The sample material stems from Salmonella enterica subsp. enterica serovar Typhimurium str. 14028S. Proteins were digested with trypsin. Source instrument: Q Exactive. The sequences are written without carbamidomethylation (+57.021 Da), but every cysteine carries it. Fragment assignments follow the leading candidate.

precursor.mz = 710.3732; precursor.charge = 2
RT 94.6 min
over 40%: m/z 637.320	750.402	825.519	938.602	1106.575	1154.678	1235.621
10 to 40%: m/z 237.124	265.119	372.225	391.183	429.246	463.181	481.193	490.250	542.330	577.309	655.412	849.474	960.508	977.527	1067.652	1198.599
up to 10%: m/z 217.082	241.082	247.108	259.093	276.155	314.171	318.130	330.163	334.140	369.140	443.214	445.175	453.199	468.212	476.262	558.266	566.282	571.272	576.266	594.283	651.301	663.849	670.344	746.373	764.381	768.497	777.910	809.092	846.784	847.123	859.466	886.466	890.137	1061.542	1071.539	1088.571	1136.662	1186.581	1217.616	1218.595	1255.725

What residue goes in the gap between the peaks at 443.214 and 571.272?
Gap of 128.058 observed, consistent with residue mass 128.059 for glutamine (Q).

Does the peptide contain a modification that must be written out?
Nope.

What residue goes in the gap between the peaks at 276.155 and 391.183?
They sit 115.028 apart, and that matches aspartate (D) (residue mass 115.027).

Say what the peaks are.
m/z 276.155: y2
m/z 391.183: y3
m/z 490.250: y4
m/z 637.320: y5
m/z 750.402: y6
m/z 849.474: y7
m/z 977.527: y8
m/z 1106.575: y9
m/z 1235.621: y10
m/z 314.171: b3
m/z 443.214: b4
m/z 571.272: b5
m/z 670.344: b6
m/z 960.508: y8-NH3
m/z 1088.571: y9-H2O
m/z 1217.616: y10-H2O
m/z 1218.595: y10-NH3

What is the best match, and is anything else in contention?
ALEEQVLFVDEK (99%)
Probably co-isolated: YTSEIGIIIGPQK, charge 2, m/z 709.90; its peaks: b2 265.119, y3 372.225, y4 429.246, b4 481.193, y5 542.330, b6 651.301, y6 655.412, b7 764.381, y7 768.497, y8 825.519, y9 938.602, y10 1067.652, y11 1154.678, y12 1255.725